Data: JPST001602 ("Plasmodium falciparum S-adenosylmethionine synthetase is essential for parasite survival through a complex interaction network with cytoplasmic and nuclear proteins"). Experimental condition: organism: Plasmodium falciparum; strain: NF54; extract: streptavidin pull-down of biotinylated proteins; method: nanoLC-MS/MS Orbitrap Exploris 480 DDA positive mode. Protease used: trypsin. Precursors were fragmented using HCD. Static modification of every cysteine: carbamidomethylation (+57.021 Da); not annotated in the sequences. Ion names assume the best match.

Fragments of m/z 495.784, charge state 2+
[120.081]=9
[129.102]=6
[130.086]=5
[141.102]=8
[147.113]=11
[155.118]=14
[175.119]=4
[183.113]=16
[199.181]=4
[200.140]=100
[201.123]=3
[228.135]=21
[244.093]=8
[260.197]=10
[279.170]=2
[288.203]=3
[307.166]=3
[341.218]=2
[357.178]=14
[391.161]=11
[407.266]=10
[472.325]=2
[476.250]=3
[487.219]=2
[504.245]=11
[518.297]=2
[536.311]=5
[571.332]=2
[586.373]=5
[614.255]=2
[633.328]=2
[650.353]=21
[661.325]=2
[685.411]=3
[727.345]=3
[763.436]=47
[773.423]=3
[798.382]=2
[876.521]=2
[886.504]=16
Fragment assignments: 147.113 = y1, 260.197 = y2, 407.266 = y3, 536.311 = y4, 650.353 = y5, 763.436 = y6, 876.521 = y7, 228.135 = b2, 341.218 = b3, 129.102 = y1-H2O, 130.086 = y1-NH3, 518.297 = y4-H2O, 633.328 = y5-NH3, 200.140 = a2, 244.093 = int NE, 357.178 = int INE, 391.161 = int NEF, 504.245 = int INEF, 120.081 = imm. F
Best hit: NIINEFLK (prob. 0.99)
Molecular formula: C46H75N11O13 | Calculated monoisotopic mass: 989.5546 Da | Matched intensity: 75% | Bond coverage: 7 of 7 | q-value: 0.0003 | Neutral mass: 989.553 Da | Order not fixed by the main ion series: none
Likely also present: EHFAELAVNAILR/3 at m/z 494.94, with 175.119 = y1, 288.203 = y2, 472.325 = y4, 586.373 = y5, 614.255 = b5, 727.345 = b6, 798.382 = b7